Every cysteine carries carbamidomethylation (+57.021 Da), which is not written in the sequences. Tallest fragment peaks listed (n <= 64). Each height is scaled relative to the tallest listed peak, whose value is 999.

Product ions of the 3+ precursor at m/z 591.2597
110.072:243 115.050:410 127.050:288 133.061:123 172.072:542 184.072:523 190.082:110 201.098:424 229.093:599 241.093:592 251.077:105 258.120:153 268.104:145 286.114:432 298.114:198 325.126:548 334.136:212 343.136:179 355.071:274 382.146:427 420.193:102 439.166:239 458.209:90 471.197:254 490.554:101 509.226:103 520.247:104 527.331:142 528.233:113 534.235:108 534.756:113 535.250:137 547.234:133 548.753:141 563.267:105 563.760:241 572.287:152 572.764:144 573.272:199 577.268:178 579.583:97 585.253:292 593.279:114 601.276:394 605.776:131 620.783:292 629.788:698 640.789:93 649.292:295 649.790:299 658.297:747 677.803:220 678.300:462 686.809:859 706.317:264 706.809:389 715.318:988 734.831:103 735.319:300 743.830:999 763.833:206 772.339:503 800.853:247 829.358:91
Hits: {"[+43.0058]-AGGGGGGGGGGGGGGGAKANQDR": 0.90}
Molecular formula: C65H106N30O29
Protein: Transcription factor SOX-1 (SOX1, O00570)
Identified fragments: y19++ (743.830); y18++ (715.318); y17++ (686.809); y16++ (658.297); y15++ (629.788); b3 (229.093); b5-H2O (325.126); b2 (172.072); y20++ (772.339); y17-NH3++ (678.300); b4 (286.114); b6-H2O (382.146); a3 (201.098); b1 (115.050); y14++ (601.276); y18-NH3++ (706.809); y19-NH3++ (735.319); y16-NH3++ (649.790); y16-H2O++ (649.292); b18++ (585.253); b19++ (620.783); y18-H2O++ (706.317); y21++ (800.853); y13-H2O++ (563.760); b7-H2O (439.166); b20++ (677.803); y20-NH3++ (763.833); b5 (343.136); b4-H2O (268.104); y13++ (572.764); y12-H2O++ (535.250); y21+++ (534.235); y19-H2O++ (734.831); y22++ (829.358)

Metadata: The material is from Homo sapiens. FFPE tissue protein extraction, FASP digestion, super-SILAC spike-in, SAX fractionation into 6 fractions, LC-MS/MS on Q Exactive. Sample details: material: FFPE prostate tissue; extract: whole cell protein extract; method: super-SILAC spike-in, SAX fractionation, Q Exactive. Precursor fragmentation: HCD.